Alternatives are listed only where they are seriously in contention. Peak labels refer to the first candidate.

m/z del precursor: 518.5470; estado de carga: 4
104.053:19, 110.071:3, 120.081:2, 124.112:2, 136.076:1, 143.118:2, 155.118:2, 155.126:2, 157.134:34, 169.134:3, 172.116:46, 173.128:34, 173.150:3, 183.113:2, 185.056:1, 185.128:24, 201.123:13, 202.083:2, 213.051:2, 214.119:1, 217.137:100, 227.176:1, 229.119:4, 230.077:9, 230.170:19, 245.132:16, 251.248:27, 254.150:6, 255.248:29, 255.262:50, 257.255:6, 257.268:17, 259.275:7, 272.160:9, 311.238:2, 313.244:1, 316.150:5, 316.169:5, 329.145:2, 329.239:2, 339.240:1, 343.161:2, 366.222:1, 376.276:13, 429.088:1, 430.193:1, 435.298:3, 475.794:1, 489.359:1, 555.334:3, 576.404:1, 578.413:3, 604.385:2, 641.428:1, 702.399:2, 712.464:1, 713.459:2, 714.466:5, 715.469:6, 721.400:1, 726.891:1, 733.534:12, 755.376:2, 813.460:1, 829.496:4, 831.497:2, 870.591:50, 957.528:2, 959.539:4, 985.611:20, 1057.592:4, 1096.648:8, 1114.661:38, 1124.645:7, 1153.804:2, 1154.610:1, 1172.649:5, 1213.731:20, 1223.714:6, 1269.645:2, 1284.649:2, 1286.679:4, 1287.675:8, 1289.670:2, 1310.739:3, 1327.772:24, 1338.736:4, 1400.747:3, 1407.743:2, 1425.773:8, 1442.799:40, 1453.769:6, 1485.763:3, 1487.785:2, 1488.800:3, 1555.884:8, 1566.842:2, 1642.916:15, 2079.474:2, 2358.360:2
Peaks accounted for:
376.276 → y1 +K[TMT6plex]
733.534 → y2 +K[TMT6plex]
870.591 → y3 +H
985.611 → y4 +D
1114.661 → y5 +E
1213.731 → y6 +V
1327.772 → y7 +N
1442.799 → y8 +D
1555.884 → y9 +I
1642.916 → y10 +S
245.132 → b2 +MI
316.169 → b3 +A
1096.648 → y5-H2O
1310.739 → y7-NH3
1425.773 → y8-NH3
217.137 → a2
157.134 → int(IA-CO)
173.128 → int(LS-CO)
183.113 → int(LS-H2O)
185.128 → int(IA)
201.123 → int(LS)
202.083 → int(DN-CO)
214.119 → int(NV)
229.119 → int(ID)
230.077 → int(DN)
254.150 → int(ALS-H2O)
272.160 → int(ALS)
316.150 → int(SID)
329.145 → int(DNV)
343.161 → int(IDN)
430.193 → int(SIDN)
104.053 → imm. M
110.071 → imm. H
230.170 → cleaved tag
Putative IDs: {"MIALSIDNVEDHK[TMT6plex]K[TMT6plex]": 0.99}
Modifications: a TMT 6/10/11-plex tag on K13 and a TMT 6/10/11-plex tag on K14; Precursor mass error: +1.9 ppm; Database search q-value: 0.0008; From protein: Peroxiredoxin-6 (A0A3Q2E494); Location: 67-80; Organism: Cyprinodon variegatus; Order not fixed by the main ion series: M1-I2

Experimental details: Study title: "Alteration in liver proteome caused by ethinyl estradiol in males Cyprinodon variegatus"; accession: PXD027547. The origin of the sample is Cyprinodon variegatus. The study asks how the synthetic estrogen ethinyl estradiol changes the liver proteome of adult male sheepshead minnow. Fish were exposed to 100 ng/L ethinyl estradiol or a DMSO solvent control for 7 days. Five pools per treatment, each of three fish, were labelled in one TMT10-plex set and split into 8 fractions. The sample: run type: fraction series; material: liver; sex: male; TMT mix: 5 ethinyl estradiol 100 ng/L pools and 5 solvent control (DMSO) pools; time: 7 days exposure. The enzyme used for digestion was trypsin. Source instrument: LTQ Orbitrap Elite.